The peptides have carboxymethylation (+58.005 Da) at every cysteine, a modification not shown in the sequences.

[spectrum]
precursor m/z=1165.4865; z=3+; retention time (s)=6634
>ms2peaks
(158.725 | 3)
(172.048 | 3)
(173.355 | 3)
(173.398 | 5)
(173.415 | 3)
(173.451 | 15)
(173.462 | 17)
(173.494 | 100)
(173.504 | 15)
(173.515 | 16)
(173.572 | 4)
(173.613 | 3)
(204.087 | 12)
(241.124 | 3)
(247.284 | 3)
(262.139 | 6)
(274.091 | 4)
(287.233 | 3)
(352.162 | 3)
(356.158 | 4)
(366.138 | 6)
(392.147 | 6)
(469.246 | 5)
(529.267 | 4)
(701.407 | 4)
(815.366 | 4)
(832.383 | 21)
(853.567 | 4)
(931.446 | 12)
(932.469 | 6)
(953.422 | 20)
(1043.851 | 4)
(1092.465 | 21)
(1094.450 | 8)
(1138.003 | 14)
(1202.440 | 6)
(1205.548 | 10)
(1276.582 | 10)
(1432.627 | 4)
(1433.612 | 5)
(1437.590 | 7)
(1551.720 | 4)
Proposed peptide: FDEFFSQSCAPGSQPGSNLCALCVGNDQGVDK
How sure: 90%
Modifications: only the fixed ones
Neutral mass: 3493.438 Da
Order not fixed by the main ion series: F1-E3, F4-A10, P11-Q14, P15-L19, G25-V30, D31-K32
What each peak is:
- 262.139: y2
- 356.158: internal-PGSN
- 392.147: b3
- 529.267: y5-NH3
- 815.366: y8-NH3
- 832.383: y8
- 931.446: y9
- 953.422: y18²⁺
- 1092.465: y10
- 1138.003: y22²⁺
- 1202.440: b10-H2O
- 1205.548: y11
- 1276.582: y12
- 1437.590: y13

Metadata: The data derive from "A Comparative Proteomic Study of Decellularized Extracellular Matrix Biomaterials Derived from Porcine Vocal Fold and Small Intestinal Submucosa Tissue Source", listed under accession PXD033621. The sample was sourced from Sus scrofa. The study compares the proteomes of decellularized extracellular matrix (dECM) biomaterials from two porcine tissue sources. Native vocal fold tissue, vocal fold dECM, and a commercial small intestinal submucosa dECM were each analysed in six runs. Conditions of this sample: material: vocal fold; treatment: native (not decellularized). Protease for the digest: trypsin. Spectra were acquired on Orbitrap Fusion.